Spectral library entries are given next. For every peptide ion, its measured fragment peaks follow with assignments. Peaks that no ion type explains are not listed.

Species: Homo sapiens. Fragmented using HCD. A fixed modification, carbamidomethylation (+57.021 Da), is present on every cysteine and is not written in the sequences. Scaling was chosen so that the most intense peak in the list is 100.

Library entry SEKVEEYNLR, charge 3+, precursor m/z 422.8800
    136.0756, int 100 = imm Y
    175.1190, int 83 = y1
    402.2454, int 76 = y3
    288.2026, int 69 = y2
    565.3101, int 55 = y4
    189.0867, int 26 = a2
    702.3278, int 22 = b6
    676.3411, int 19 = y5-H2O
    694.3532, int 18 = y5
    385.2174, int 18 = y3-NH3
    444.2454, int 17 = b4
    516.7784, int 17 = y8-H2O^2+
    217.0815, int 16 = b2
    823.3938, int 16 = y6
    573.2891, int 16 = b5
    525.7830, int 16 = y8^2+
    922.4590, int 8 = y7
    581.3018, int 8 = y9-H2O^2+
    426.2317, int 7 = b4-H2O
Confidence: probable

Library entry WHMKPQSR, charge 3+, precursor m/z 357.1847
    487.2638, int 100 = y4
    159.0921, int 94 = imm W
    351.5090, int 82 = prec-NH3^3+
    295.1580, int 49 = y7^3+
    442.2331, int 42 = y7^2+
    110.0719, int 40 = imm H
    615.3601, int 37 = y5
    746.4002, int 29 = y6
    262.1515, int 28 = y2
    269.1070, int 26 = internal HM
    390.2098, int 21 = y3
    244.1359, int 21 = y4^2+
    324.1462, int 17 = b2
    373.1838, int 14 = y3-NH3
    566.2562, int 13 = b4-NH3
    175.1199, int 10 = y1
    470.2372, int 9 = y4-NH3
    241.1127, int 8 = internal HM-CO
    373.7059, int 7 = y6^2+
    235.6223, int 6 = y4-NH3^2+
    455.1881, int 6 = b3
    226.1192, int 6 = internal PQ
    260.1430, int 5 = internal MK
    308.1825, int 5 = y5^2+
    158.0927, int 4 = y1-NH3
    296.1523, int 4 = a2
    469.2522, int 2 = y4-H2O
    372.1985, int 2 = y3-H2O
    332.1582, int 2 = b5-NH3^2+
Confidence: confident